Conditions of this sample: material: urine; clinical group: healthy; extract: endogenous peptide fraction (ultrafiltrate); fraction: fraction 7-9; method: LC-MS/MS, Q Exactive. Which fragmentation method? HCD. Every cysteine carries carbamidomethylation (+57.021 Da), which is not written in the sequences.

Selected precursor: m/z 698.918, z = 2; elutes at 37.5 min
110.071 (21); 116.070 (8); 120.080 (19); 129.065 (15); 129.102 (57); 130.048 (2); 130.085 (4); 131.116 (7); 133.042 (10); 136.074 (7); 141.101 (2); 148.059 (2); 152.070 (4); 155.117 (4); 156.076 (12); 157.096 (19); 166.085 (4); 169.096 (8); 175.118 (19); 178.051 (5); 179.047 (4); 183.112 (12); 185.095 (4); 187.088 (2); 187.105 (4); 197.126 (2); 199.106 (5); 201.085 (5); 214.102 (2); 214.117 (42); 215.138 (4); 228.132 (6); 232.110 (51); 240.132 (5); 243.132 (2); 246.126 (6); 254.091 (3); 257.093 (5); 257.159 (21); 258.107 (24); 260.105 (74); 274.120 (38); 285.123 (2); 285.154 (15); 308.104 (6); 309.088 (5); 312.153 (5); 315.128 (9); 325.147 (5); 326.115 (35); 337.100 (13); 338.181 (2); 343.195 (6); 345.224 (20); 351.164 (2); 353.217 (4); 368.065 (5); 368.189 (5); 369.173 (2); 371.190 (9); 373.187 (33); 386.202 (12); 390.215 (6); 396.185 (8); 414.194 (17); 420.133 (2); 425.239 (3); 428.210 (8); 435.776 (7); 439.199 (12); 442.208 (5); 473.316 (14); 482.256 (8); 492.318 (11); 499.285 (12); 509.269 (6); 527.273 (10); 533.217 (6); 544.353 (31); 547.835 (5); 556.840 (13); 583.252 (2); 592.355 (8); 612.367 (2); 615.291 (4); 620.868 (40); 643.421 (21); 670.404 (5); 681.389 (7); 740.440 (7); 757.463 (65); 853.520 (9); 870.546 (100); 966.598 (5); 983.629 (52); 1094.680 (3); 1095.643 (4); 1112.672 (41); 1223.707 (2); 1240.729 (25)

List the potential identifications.
1) GVGAEILNVAKGIR (confidence 0.99)

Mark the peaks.
y8 870.546, y7 757.463, a2 129.102, y9 983.629, b3 214.117, y10 1112.672, y12^2 620.868, y5 544.353, y12 1240.729, internal-GAE 258.107, y6 643.421, a4 257.159, y3 345.224, b2 157.096, y1 175.118, b5 414.194, internal-GA 129.065, b4 285.154, y4 473.316, y10^2 556.840, a6 499.285, a5 386.202, y9^2 492.318, b6 527.273, y8-NH3 853.520, internal-GAEI 371.190, b5-H2O 396.185, y11^2 592.355, y7-NH3 740.440, y8^2 435.776, b6-H2O 509.269, internal-LN 228.132, y13^2 670.404, y10-H2O^2 547.835, internal-AE 201.085, y9-NH3 966.598, y10-NH3 1095.643, internal-EI-CO 215.138, y12-NH3 1223.707, internal-EI 243.132

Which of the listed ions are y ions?
y1, y3, y4, y5, y6, y7, y8, y9, y10, y11, y12 and y13.